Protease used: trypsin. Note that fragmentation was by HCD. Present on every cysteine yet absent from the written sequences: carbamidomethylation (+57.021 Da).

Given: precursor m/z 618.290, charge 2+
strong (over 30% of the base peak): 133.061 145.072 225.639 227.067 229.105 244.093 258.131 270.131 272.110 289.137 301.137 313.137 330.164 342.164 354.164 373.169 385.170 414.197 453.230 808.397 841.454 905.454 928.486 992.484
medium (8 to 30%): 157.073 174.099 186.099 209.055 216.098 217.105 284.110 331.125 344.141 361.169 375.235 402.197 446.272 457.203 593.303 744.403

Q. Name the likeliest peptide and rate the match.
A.
- DQSPSQM(ox)ASLR - very high, 99%

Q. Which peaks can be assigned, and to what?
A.
841.454	y8-CH4SO
905.454	y8
244.093	b2
928.486	y9-CH4SO
453.230	y8²⁺
992.484	y9
808.397	y7
227.067	b2-NH3
446.272	y4
593.303	y5
216.098	a2
331.125	b3
375.235	y3
744.403	y7-CH4SO

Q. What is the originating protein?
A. Heme oxygenase 1 (Hmox1, P14901), residues 227 to 237.

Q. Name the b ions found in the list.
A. b2 and b3.

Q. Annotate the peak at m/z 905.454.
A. m/z 905.454 represents y8, namely the last 8 residues (PSQMASLR), charge 1+.